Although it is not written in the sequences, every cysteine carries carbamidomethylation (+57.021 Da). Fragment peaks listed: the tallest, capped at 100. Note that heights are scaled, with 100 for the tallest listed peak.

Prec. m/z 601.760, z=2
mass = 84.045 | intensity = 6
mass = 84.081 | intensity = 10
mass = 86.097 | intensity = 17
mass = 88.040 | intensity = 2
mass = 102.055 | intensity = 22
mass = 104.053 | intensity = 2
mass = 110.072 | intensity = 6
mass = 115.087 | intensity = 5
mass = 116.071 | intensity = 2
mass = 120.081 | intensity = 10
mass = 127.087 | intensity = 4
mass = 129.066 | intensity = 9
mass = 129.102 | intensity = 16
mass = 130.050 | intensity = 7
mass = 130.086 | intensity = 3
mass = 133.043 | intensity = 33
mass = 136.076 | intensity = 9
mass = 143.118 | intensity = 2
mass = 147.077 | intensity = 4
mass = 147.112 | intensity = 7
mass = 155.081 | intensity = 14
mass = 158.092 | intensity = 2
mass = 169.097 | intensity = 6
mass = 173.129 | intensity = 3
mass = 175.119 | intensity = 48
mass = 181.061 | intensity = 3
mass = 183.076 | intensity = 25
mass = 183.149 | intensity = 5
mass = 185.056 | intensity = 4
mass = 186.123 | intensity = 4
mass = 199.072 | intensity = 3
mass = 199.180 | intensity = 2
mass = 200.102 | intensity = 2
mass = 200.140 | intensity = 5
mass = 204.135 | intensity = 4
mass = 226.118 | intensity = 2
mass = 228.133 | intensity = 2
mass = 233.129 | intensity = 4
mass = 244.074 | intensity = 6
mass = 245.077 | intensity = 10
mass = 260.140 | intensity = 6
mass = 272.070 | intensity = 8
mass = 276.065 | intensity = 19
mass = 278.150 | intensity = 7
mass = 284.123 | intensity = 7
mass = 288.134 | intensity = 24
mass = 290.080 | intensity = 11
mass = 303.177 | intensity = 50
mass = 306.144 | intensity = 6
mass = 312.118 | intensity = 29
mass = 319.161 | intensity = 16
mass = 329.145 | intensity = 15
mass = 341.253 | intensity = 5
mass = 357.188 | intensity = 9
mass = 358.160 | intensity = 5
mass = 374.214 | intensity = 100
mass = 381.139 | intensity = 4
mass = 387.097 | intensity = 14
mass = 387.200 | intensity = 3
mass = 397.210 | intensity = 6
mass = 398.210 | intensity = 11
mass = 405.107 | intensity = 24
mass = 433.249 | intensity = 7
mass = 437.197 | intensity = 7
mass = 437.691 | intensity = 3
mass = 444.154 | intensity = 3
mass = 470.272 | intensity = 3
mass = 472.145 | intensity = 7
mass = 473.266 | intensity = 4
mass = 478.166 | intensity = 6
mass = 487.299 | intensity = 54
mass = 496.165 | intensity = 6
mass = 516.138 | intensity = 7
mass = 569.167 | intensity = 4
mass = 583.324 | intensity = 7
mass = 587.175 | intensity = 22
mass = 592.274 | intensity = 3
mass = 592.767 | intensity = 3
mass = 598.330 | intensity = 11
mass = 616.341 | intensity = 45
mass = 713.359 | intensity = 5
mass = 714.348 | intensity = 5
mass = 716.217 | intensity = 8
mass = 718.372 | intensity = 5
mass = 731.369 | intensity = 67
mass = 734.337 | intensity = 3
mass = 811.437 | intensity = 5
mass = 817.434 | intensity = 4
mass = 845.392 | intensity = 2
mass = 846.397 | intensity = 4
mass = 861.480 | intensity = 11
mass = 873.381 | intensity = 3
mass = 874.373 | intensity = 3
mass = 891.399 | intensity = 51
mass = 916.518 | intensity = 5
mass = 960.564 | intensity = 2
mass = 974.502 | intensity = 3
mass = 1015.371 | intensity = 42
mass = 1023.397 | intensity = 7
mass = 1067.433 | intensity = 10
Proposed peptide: (pyro)-QAECDELAQR
Estimated confidence: 99%
Mods: cyclisation to pyroglutamate on the N-terminus
Formula: C47H75N15O20S
Bonds covered: 8 of 9
Precursor neutral mass: 1201.505 Da
Order not fixed by the main ion series: Q1-A2
Ions assigned: {"175.119": "y1", "303.177": "y2", "374.214": "y3", "487.299": "y4", "616.341": "y5", "731.369": "y6", "891.399": "y7", "183.076": "b2", "312.118": "b3", "472.145": "b4", "587.175": "b5", "716.217": "b6", "158.092": "y1-17", "357.188": "y3-17", "470.272": "y4-17", "598.330": "y5-18", "713.359": "y6-18", "714.348": "y6-17", "873.381": "y7-18", "874.373": "y7-17", "437.197": "y7-18^2+", "437.691": "y7-17^2+", "569.167": "b5-18", "84.045": "a1", "155.081": "a2", "284.123": "a3", "444.154": "a4", "200.102": "int AQ", "245.077": "int DE", "272.070": "int EC-18", "276.065": "int CD", "290.080": "int EC", "358.160": "int DEL", "387.097": "int ECD-18", "405.107": "int ECD", "86.097": "imm. L/I", "88.040": "imm. D", "102.055": "imm. E", "133.043": "imm. C(cam)"}

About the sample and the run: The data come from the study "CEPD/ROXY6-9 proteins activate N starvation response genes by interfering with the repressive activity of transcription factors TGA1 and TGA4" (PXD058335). The sample derives from Arabidopsis thaliana. Recorded for this sample: strain: Col-0; material: root; treatment: biotin 150 µM, 1 h; extract: streptavidin pull-down of biotinylated proteins. The proteins had been digested by trypsin. These spectra were measured on Q Exactive HF. Fragment m/z values are singly charged equivalents where a charge could be assigned, and as recorded otherwise.